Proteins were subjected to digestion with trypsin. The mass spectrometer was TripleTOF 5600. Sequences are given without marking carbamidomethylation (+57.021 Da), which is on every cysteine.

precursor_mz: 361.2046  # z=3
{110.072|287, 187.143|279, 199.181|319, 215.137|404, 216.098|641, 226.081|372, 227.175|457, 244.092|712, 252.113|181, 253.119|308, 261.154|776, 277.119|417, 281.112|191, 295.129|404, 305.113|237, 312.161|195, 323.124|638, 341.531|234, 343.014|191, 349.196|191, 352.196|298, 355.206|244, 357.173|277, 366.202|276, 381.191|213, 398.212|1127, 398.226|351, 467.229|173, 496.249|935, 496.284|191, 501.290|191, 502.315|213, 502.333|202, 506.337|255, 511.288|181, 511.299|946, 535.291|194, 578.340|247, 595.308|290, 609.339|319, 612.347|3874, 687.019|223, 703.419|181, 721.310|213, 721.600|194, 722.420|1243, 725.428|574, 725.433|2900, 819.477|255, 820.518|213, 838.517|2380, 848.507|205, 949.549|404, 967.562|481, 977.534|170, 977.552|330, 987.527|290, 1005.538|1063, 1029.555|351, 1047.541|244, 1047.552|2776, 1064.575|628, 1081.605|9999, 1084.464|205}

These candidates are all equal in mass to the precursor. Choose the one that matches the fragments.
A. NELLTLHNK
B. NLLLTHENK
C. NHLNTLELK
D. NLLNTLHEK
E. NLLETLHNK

Candidate A.

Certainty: confident
Explained peaks:
110.072: imm(H)
216.098: a2
226.081: b2-H2O
244.092: b2
261.154: y2
352.196: int TLH
355.206: prec-H2O^3+
357.173: b3
381.191: y3-NH3
398.212: y3
511.299: y4
612.347: y5
725.428: y6
820.518: y7-H2O
838.517: y7
949.549: y8-H2O
967.562: y8